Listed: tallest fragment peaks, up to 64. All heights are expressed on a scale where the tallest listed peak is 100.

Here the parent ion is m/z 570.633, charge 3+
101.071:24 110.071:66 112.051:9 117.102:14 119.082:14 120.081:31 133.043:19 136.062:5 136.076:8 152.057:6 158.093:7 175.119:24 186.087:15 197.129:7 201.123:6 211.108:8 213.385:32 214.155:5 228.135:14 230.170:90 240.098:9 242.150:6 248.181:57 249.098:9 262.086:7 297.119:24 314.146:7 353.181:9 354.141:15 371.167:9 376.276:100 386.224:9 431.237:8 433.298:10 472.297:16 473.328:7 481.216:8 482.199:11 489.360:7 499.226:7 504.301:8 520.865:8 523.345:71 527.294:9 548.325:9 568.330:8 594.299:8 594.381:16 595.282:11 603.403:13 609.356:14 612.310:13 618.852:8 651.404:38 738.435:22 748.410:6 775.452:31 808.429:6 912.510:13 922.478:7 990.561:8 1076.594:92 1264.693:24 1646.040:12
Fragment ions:
376.276: y1 +K[TMT6plex]
523.345: y2 +F
594.381: y3 +A
651.404: y4 +G
738.435: y5 +S
186.087: b2 +QG
314.146: b3 +Q
371.167: b4 +G
499.226: b5 +Q
612.310: b6 +L
297.119: b3-NH3
354.141: b4-NH3
481.216: b5-H2O
482.199: b5-NH3
594.299: b6-H2O
595.282: b6-NH3
101.071: a1
158.093: a2
120.081: imm F
133.043: imm C(cam)
230.170: tag ion
Rank 1: QGQGQLVTC[Carbamidomethyl]SGAFK[TMT6plex] (prob. 99%)
Modifications: carbamidomethylation on C9 and a TMT 6/10/11-plex tag on K14 | Theoretical neutral mass: 1708.8769 Da | Intensity explained: 46% | Bond coverage: 10 of 13 | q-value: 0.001 | Protein: DNA damage-binding protein 1 (DDB1, Q16531) | Position in protein: 370-383 | Organism: Homo sapiens | Neutral mass: 1708.877 Da | Order taken from the database: Q1-G2, V7-C9

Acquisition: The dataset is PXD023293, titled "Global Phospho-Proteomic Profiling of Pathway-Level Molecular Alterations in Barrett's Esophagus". Species sampled: Homo sapiens. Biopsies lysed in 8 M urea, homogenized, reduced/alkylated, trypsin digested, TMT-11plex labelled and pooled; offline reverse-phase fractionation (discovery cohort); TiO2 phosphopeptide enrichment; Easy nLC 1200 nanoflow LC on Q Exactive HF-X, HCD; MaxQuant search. Recorded for this sample: material: esophageal biopsy; multiplexed: Barrett's esophagus, paired adjacent normal and non-Barrett's control biopsies. Protein digestion was performed with trypsin. MS/MS acquired on Q Exactive HF-X. Fragment m/z values are singly charged equivalents where a charge could be assigned, and as recorded otherwise.